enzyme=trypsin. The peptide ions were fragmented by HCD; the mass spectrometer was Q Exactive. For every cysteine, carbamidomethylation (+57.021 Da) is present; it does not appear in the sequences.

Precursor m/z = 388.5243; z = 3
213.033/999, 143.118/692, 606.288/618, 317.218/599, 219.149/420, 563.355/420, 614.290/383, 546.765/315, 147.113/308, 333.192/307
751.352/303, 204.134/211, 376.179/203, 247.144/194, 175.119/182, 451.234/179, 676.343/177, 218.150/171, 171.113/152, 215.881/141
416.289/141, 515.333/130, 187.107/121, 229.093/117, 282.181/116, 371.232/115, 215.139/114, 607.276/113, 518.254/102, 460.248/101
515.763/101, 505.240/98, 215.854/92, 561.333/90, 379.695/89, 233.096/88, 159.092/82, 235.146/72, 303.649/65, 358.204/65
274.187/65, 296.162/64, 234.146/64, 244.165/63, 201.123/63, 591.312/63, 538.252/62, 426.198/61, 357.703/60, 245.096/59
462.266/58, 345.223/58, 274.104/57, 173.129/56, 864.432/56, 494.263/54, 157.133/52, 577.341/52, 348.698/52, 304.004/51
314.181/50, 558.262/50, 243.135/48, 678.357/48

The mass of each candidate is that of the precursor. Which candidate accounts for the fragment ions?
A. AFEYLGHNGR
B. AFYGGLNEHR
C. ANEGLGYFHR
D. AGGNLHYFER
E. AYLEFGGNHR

The answer is D. Tally of matched b and y ions: 2 for A, 2 for B, 2 for C, 8 for D and 2 for E.

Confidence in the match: 0.99
Matched peaks: 614.290 is y4+, 546.765 is y9++, 751.352 is y5+, 376.179 is y5++, 175.119 is y1+, 451.234 is y3+, 518.254 is y8++, 538.252 is y9-NH3++, 864.432 is y6+